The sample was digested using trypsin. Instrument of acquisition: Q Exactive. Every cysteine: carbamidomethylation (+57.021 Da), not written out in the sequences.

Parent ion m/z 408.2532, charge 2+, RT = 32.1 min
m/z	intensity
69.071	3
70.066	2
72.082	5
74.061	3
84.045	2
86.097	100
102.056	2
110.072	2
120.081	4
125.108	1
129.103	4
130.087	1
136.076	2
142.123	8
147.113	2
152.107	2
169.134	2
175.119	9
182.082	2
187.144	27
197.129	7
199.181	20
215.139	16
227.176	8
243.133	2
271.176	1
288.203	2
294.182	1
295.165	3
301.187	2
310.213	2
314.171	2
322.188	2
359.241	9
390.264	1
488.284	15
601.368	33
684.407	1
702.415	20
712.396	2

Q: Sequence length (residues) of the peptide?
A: It contains 7 residues.

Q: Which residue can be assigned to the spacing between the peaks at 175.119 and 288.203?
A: Peak-to-peak difference 113.084; matches leucine or isoleucine (L/I), residue mass 113.084.

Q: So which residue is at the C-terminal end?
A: Residue: arginine (R).

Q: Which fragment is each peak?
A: 175.12 y1; 288.20 y2; 359.24 y3; 488.28 y4; 601.37 y5; 301.19 y5^2+; 702.42 y6; 215.14 b2; 271.18 y2-NH3; 684.41 y6-H2O; 197.13 b2-H2O; 310.21 b3-H2O; 187.14 a2; 243.13 int LE; 314.17 int LEA; 74.06 Imm-T; 84.05 Imm-E-H2O; 86.10 Imm-L/I; 102.06 Imm-E

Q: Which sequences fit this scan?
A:
#1 ITLEAIR - secure

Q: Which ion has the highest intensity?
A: The ion Imm-L/I gives the peak at m/z 86.097; it corresponds to the immonium ion of leucine or isoleucine.